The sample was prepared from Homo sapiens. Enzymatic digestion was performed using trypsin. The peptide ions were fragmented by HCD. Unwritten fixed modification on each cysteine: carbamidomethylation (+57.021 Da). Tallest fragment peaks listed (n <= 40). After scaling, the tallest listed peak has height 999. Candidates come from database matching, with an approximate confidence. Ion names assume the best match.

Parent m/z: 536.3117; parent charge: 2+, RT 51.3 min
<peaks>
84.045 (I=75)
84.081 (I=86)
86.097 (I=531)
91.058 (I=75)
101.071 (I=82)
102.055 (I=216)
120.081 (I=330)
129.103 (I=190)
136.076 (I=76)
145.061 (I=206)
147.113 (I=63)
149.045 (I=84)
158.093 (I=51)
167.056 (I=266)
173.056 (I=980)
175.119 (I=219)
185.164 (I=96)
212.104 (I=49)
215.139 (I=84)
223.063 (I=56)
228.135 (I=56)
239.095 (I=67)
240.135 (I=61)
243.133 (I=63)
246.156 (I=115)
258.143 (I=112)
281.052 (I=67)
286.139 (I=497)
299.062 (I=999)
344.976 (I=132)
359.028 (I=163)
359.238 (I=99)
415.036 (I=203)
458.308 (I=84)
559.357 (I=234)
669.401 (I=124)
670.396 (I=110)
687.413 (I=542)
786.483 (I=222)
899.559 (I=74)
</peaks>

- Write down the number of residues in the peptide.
  Its length is 9 residues.

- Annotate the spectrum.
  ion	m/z
immonium E-H2O	84.045
immonium L/I	86.097
immonium Q	101.071
immonium E	102.055
a1	145.061
y1-NH3	158.093
b1	173.056
y1	175.119
int(VQ)	228.135
y2	246.156
a2	258.143
b2	286.139
y3	359.238
y4	458.308
y5	559.357
y6-H2O	669.401
y6	687.413
y7	786.483
y8	899.559

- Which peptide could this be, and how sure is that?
    [Carbamyl]-ELVQTVLAR: 0.99

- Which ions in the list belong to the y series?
  y1, y2, y3, y4, y5, y6, y7 and y8.

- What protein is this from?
  AP-1 complex subunit sigma-2 (AP1S2, P56377), residues 33 to 41.

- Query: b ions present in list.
  b1 and b2.